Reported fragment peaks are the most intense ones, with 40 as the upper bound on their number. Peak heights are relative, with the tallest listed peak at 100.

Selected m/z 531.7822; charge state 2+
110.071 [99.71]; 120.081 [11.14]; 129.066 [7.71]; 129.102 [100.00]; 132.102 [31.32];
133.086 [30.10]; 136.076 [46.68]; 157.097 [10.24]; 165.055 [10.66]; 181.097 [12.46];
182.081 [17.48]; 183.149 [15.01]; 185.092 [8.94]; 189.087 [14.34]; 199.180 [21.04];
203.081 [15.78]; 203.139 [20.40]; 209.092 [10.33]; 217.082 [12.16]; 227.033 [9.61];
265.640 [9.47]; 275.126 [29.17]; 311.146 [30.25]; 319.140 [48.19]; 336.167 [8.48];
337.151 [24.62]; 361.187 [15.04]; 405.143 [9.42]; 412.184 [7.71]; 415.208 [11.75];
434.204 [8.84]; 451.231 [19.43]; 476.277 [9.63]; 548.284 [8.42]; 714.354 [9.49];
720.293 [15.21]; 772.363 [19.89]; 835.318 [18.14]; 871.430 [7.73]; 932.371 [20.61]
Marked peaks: y1+ at 132.102, y2+ at 203.139, b2-NH3+ at 209.092, b3-H2O+ at 336.167, b3-NH3+ at 337.151, b4-NH3+ at 434.204, b4+ at 451.231, b5+ at 548.284, b7-H2O+ at 714.354
Peptide call: QPQPPPSQAL (0.90)
Backbone bonds with an ion: 4 of 9; Source protein: Mediator of RNA polymerase II transcription subunit 15 (MED15, Q96RN5); Residues: 277-286; Taxon: Homo sapiens

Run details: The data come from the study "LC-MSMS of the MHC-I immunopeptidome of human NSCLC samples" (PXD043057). Sample origin: Homo sapiens. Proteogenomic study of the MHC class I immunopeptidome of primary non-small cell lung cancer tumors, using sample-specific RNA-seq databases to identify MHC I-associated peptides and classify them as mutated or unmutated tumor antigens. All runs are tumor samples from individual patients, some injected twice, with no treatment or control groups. Frozen tumor tissue homogenized in CHAPS lysis buffer; MHC I complexes immunoprecipitated with W6/32 antibody beads, acid-eluted, peptides desalted on C18 stage tips; label-free nanoLC-MS/MS (C18, positive mode) on Q Exactive HF or Orbitrap Exploris 480. Recorded for this sample: material: lung tumor tissue; clinical group: non-small cell lung carcinoma; extract: MHC class I immunoprecipitation (W6/32), eluted peptides. The peptides under study were measured in the absence of a protease digestion step.